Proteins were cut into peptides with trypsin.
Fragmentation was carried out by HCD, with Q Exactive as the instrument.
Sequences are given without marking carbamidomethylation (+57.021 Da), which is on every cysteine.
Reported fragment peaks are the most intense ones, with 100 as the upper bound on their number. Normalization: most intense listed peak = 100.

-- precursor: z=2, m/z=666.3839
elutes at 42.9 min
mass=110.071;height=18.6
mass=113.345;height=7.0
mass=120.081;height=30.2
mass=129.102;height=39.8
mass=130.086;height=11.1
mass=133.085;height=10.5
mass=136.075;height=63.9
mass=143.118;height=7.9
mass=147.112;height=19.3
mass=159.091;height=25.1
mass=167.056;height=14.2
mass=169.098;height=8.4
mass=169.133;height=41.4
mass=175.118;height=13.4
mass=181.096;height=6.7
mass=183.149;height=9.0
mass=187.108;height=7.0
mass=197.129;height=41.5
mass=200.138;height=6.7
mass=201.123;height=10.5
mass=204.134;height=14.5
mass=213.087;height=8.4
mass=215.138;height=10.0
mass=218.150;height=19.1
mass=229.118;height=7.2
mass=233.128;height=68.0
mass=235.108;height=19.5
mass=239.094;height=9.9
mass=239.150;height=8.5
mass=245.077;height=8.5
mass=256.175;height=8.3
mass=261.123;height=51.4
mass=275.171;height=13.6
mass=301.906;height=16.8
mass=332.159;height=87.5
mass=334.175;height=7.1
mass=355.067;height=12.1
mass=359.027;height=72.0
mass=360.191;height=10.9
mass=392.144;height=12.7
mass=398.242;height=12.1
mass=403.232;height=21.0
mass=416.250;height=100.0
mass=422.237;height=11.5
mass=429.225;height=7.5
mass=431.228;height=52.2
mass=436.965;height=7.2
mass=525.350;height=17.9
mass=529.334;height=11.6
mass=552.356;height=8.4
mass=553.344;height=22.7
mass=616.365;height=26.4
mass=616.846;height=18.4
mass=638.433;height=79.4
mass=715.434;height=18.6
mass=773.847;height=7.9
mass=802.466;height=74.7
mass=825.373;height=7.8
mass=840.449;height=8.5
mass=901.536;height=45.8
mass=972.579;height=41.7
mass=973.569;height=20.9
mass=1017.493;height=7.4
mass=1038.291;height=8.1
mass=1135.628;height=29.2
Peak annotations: 147.112: y1, 218.150: y2, 416.250: y4, 529.334: y5, 616.365: y6, 715.434: y7, 802.466: y8, 901.536: y9, 972.579: y10, 1135.628: y11, 616.846: y12^2+, 197.129: b2, 360.191: b3, 431.228: b4, 129.102: y1-18, 130.086: y1-17, 200.138: y2-18, 201.123: y2-17, 398.242: y4-18, 169.133: a2, 403.232: a4, 169.098: VS-18 internal, 187.108: VS internal, 233.128: PY-28 internal, 235.108: YA internal, 261.123: PY internal, 332.159: PYA internal, 334.175: YAV internal, 136.075: imm(Y)
Top hit: VPYAVSVSLPTAK
Confidence: 99%
Modifications: none
Elemental formula: C62H102N14O18
Calculated monoisotopic mass: 1330.7497 Da
Mass error: +2.7 ppm
Share of listed intensity explained: 63%
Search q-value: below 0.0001
Residues whose order the peaks leave open: P10-T11